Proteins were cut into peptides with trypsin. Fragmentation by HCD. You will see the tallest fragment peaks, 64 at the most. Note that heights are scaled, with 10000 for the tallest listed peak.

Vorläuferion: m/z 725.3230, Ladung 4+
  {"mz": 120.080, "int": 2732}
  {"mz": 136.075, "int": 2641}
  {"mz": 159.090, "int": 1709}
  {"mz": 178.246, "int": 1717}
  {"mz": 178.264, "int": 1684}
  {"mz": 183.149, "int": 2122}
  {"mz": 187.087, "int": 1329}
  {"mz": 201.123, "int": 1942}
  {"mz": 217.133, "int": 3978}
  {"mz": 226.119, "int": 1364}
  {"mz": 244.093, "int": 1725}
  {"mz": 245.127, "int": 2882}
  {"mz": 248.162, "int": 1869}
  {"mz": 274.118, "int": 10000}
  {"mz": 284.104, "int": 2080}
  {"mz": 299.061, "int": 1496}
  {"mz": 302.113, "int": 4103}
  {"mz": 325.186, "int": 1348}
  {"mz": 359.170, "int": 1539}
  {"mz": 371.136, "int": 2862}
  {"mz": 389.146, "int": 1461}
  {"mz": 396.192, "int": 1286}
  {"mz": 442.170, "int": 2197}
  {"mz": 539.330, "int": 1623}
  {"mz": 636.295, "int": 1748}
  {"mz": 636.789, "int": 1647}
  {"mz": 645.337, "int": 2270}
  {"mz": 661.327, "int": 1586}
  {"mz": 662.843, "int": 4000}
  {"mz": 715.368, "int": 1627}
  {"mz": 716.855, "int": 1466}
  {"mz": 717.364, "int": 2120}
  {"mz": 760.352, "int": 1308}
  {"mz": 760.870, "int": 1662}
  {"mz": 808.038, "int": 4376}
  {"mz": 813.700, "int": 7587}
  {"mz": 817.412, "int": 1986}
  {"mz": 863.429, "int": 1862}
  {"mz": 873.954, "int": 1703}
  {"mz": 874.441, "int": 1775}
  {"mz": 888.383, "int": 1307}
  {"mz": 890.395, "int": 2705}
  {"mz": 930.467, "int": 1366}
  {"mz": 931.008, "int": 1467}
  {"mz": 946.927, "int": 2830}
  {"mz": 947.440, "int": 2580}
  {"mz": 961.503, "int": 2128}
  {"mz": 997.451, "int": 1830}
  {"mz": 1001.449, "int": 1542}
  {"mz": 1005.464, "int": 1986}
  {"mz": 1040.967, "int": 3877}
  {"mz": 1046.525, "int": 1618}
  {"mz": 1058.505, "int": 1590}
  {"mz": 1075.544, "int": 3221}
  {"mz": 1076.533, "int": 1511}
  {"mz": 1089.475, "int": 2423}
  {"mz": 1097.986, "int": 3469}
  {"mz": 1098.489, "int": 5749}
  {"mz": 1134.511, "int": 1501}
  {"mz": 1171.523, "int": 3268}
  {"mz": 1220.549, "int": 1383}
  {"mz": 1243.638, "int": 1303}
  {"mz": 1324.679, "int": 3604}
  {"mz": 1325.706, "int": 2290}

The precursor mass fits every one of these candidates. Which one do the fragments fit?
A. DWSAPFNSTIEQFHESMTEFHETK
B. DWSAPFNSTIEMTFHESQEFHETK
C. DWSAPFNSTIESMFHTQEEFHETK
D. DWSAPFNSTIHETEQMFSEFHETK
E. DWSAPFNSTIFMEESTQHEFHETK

B = DWSAPFNSTIEMTFHESQEFHETK.

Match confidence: confident
Peak annotations: y2 (248.162) | y5 (661.327) | y8 (1005.464) | y9 (1134.511) | y10 2+ (636.295) | y12 2+ (760.352) | y14 2+ (890.395) | y15 2+ (946.927) | y16 2+ (997.451) | y17 2+ (1040.967) | y18 2+ (1097.986) | y19 2+ (1171.523) | y20 3+ (813.700) | b2 (302.113) | b3 (389.146) | y18-NH3 2+ (1089.475) | b2-H2O (284.104) | b3-H2O (371.136) | b4-H2O (442.170) | a2 (274.118) | internal PF-CO (217.133) | internal PF (245.127) | internal PFN (359.170) | F immonium (120.080) | W immonium (159.090) | y18 2+ M+1 (1098.489)